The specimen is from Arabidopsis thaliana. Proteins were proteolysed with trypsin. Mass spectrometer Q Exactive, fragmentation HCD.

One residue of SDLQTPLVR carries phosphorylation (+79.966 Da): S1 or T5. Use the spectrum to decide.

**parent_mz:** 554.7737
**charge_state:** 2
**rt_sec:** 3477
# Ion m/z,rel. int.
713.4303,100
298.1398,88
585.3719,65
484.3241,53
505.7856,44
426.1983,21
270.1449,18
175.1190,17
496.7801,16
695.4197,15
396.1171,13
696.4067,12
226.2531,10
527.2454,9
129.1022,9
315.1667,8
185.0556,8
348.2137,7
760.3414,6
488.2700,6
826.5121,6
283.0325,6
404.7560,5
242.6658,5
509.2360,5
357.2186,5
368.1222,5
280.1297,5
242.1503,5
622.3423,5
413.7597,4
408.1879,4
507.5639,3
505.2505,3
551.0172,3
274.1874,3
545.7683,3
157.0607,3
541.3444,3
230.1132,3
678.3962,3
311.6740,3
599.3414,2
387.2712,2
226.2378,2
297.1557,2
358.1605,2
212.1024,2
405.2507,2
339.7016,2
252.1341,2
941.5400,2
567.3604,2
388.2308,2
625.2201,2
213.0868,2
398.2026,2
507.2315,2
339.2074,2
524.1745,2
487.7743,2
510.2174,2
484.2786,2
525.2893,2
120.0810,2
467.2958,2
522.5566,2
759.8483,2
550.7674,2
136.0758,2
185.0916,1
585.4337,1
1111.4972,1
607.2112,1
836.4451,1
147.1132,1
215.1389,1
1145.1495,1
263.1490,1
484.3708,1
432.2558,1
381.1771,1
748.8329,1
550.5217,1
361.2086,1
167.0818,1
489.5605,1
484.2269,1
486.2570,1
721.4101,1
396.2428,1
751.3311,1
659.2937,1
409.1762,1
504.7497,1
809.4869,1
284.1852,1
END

Fits S1, not T5: b3 at 396.1171, y5 at 585.3719 and y6 at 713.4303. S[+79.9663]DLQTPLVR, with S1 as the site.

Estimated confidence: 99%
Matched peaks:
mz,ion
175.1190,y1
185.0556,b2-H3PO4
212.1024,int(QT-H2O)
230.1132,int(QT)
242.1503,int(LQ)
242.6658,y4++
274.1874,y2
283.0325,b2
284.1852,y5-H2O++
298.1398,b3-H3PO4
348.2137,y6-H2O++
357.2186,y6++
368.1222,a3
387.2712,y3
396.1171,b3
404.7560,y7-H2O++
405.2507,y7-NH3++
413.7597,y7++
426.1983,b4-H3PO4
467.2958,y4-NH3
484.3241,y4
505.7856,p-H3PO4++
524.1745,b4
527.2454,b5-H3PO4
545.7683,p-H2O++
567.3604,y5-H2O
585.3719,y5
607.2112,b5-H2O
625.2201,b5
695.4197,y6-H2O
696.4067,y6-NH3
713.4303,y6
809.4869,y7-NH3
826.5121,y7
836.4451,b8-H3PO4
941.5400,y8